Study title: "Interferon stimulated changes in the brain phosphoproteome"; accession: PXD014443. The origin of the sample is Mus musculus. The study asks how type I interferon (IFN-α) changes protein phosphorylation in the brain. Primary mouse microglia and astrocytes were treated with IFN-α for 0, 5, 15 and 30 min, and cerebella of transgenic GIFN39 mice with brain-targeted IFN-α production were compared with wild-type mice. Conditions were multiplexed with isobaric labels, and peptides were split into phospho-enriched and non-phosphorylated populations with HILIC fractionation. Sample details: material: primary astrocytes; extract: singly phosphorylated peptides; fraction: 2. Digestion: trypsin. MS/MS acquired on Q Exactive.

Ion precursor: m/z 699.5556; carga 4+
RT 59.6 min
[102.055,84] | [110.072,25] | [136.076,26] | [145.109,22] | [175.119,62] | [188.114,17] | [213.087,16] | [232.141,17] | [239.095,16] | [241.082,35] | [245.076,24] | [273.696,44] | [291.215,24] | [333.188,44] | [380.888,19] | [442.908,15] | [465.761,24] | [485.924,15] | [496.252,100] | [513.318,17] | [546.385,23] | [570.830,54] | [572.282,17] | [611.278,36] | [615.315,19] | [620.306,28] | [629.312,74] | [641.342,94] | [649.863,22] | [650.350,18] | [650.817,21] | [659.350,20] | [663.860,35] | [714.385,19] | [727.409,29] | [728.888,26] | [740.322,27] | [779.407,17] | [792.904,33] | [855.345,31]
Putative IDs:
#1 (+144.10)-VK(+144.10)RFS(+79.97)HDGEEEEEDEDYGTR (99%)
Modified residues: an iTRAQ 4-plex tag on the N-terminus, an iTRAQ 4-plex tag on K2 and phosphorylation on S5 | Formula: C108[13C]6H172N31[15N]2O47P | Backbone bonds with an ion: 6 of 19 | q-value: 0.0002 | Source protein: Zinc finger CCCH domain-containing protein 14 (Zc3h14, Q8BJ05) | Position in protein: 305-324 | Taxon: Mus musculus | Precursor neutral mass: 2794.193 Da | Residues whose order the peaks leave open: V1-E13, G18-T19
Peak annotations:
mz,ion
496.252,y4
102.055,immonium E
175.119,y1
570.830,b7-H3PO4²⁺
333.188,y3
611.278,y5
663.860,b9-H3PO4²⁺
792.904,b11-H3PO4²⁺
855.345,y7
740.322,y6
136.076,immonium Y
110.072,immonium H
145.109,tag ion
513.318,b6-H3PO4²⁺